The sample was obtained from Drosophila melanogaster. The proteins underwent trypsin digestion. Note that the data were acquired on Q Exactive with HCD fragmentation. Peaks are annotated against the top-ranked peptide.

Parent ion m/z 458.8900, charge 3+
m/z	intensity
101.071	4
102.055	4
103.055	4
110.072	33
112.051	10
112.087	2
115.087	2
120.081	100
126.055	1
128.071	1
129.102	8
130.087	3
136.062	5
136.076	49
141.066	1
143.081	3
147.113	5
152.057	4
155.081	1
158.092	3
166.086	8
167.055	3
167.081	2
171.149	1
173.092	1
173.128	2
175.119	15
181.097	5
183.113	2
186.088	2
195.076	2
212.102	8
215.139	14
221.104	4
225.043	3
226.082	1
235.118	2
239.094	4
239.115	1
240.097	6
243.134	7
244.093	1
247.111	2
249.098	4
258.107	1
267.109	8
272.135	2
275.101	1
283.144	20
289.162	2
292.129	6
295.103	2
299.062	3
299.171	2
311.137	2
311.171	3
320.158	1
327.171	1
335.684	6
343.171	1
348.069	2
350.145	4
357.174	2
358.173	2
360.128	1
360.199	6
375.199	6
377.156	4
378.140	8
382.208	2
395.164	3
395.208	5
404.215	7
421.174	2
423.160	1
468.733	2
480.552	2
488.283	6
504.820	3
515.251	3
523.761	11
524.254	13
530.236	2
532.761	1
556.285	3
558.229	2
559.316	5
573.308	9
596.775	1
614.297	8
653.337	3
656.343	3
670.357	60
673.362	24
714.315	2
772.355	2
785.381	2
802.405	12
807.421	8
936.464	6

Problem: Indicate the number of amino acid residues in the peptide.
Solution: 11 amino acid residues.

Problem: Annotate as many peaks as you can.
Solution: 175.119 -> y1 +R, 289.162 -> y2 +N, 360.199 -> y3 +A, 573.308 -> y5 +NV, 670.357 -> y6 +P, 335.684 -> y6++, 807.421 -> y7 +H, 404.215 -> y7++, 936.464 -> y8 +E, 468.733 -> y8++, 532.761 -> y9++ +Q, 614.297 -> y10++ +Y, 311.137 -> b2 +FY, 158.092 -> y1-NH3, 272.135 -> y2-NH3, 343.171 -> y3-NH3, 556.285 -> y5-NH3, 653.337 -> y6-NH3, 327.171 -> y6-NH3++, 523.761 -> y9-H2O++, 524.254 -> y9-NH3++, 283.144 -> a2, 186.088 -> int AN, 212.102 -> int PN, 235.118 -> int HP, 239.115 -> int EH-CO, 240.097 -> int QE-H2O, 249.098 -> int EH-H2O, 258.107 -> int QE, 267.109 -> int EH, 292.129 -> int YQ, 311.171 -> int PNV, 377.156 -> int QEH-H2O, 382.208 -> int PNVA, 395.164 -> int QEH, 421.174 -> int YQE, 558.229 -> int YQEH, 101.071 -> imm. Q, 102.055 -> imm. E, 110.072 -> imm. H, 112.087 -> imm. R-NH3, 120.081 -> imm. F, 136.076 -> imm. Y

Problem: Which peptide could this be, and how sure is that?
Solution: FYQEHPNVANR, 0.99

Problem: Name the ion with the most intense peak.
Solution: That's imm. F at m/z 120.081, in other words the immonium ion of phenylalanine.